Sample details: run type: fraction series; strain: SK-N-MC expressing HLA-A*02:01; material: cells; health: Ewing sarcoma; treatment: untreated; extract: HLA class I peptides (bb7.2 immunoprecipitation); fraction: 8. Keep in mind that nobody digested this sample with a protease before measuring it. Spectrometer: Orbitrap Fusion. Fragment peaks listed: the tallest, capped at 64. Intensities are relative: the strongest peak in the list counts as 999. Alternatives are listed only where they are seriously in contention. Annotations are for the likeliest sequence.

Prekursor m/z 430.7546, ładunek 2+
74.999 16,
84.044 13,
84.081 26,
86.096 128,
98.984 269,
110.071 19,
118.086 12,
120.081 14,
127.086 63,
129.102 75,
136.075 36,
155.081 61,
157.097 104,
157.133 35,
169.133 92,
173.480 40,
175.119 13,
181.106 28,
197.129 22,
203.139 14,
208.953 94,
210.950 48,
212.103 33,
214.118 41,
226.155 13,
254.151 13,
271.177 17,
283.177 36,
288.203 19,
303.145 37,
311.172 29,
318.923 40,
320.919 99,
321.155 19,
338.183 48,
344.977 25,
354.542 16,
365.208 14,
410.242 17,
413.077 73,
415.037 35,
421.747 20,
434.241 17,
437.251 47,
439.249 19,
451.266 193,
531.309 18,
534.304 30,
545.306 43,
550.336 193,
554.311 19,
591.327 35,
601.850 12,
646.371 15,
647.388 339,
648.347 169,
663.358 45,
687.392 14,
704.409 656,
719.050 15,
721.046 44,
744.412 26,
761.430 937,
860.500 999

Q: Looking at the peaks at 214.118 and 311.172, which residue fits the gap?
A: Gap of 97.054 observed, consistent with residue mass 97.053 for proline (P).

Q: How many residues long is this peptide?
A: A total of 8 residues.

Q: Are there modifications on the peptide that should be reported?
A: No, none.

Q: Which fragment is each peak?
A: 288.203 is y(2) +RI; 451.266 is y(3) +Y; 550.336 is y(4) +V; 647.388 is y(5) +P; 704.409 is y(6) +G; 761.430 is y(7) +G; 157.097 is b(2) +VG; 214.118 is b(3) +G; 311.172 is b(4) +P; 410.242 is b(5) +V; 365.208 is b(7)²⁺ +YR; 271.177 is y(2)-NH3; 434.241 is y(3)-NH3; 129.102 is a(2); 283.177 is a(4); 421.747 is p-H2O²⁺; 860.500 is p; 127.086 is int(GP-CO); 155.081 is int(GP); 169.133 is int(PV-CO); 197.129 is int(PV); 212.103 is int(GGP); 254.151 is int(GPV); 86.096 is imm(L/I); 136.075 is imm(Y)

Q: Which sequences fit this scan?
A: VGGPVYRI
Confidence in the match: high
Alternative assignments: n/a

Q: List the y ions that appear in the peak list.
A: y2, y3, y4, y5, y6 and y7.